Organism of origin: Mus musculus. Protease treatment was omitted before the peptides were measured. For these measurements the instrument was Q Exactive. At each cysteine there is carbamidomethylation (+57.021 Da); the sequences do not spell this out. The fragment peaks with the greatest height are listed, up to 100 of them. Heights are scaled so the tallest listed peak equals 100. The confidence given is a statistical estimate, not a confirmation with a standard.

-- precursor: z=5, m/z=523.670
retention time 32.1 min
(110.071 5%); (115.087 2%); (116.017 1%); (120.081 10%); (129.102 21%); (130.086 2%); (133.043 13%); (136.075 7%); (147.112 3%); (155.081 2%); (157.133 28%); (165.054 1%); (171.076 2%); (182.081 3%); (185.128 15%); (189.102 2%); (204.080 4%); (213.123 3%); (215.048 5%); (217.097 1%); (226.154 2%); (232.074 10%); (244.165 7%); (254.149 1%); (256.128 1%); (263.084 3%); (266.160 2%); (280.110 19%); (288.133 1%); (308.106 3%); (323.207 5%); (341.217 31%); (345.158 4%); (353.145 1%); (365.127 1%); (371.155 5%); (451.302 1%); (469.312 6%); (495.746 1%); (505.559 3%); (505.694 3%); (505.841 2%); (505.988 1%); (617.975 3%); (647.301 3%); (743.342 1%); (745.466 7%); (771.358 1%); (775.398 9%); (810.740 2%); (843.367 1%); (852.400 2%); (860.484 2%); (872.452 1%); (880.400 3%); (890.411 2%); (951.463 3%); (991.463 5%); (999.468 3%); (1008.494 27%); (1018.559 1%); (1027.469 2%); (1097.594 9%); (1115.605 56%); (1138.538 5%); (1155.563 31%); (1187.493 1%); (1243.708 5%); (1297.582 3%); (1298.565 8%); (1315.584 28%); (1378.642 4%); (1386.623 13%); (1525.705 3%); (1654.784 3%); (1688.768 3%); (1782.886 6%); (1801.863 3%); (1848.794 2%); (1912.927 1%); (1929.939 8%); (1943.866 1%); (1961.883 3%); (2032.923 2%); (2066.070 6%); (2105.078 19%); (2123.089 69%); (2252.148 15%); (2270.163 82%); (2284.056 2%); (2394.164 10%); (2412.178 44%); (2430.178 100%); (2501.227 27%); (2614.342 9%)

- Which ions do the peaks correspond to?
  2430.178 -> y21; 2270.163 -> y20; 2123.089 -> y19; 1115.605 -> y10; 2412.178 -> y21-H2O; 341.217 -> y3; 157.133 -> a2; 2501.227 -> y22; 129.102 -> y1-H2O; 2105.078 -> y19-H2O; 280.110 -> internal-CF-CO; 2252.148 -> y20-H2O; 185.128 -> b2; 133.043 -> imm C(cam); 232.074 -> internal-AC; 120.081 -> imm F; 1097.594 -> y10-H2O; 136.075 -> imm Y; 244.165 -> y2; 469.312 -> y4; 2066.070 -> y18; 1243.708 -> y11; 323.207 -> y3-H2O; 110.071 -> imm H; 371.155 -> internal-PGTD; 345.158 -> b3; 204.080 -> internal-AC-CO; 308.106 -> internal-CF; 647.301 -> internal-PGTDYL; 147.112 -> y1; 226.154 -> y2-H2O; 155.081 -> internal-PG; 2032.923 -> b18; 266.160 -> internal-HK; 130.086 -> y1-NH3; 810.740 -> y21^3; 860.484 -> y7; 365.127 -> internal-CFG; 451.302 -> y4-H2O; 1018.559 -> y9; 256.128 -> internal-PGT

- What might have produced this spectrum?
  LACFGTQREGNHKPGTDYLKPPK [0.99]

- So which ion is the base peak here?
  The peak at m/z 2430.178 is y21: the last 21 residues (CFGTQREGNHKPGTDYLKPPK), charge 1+.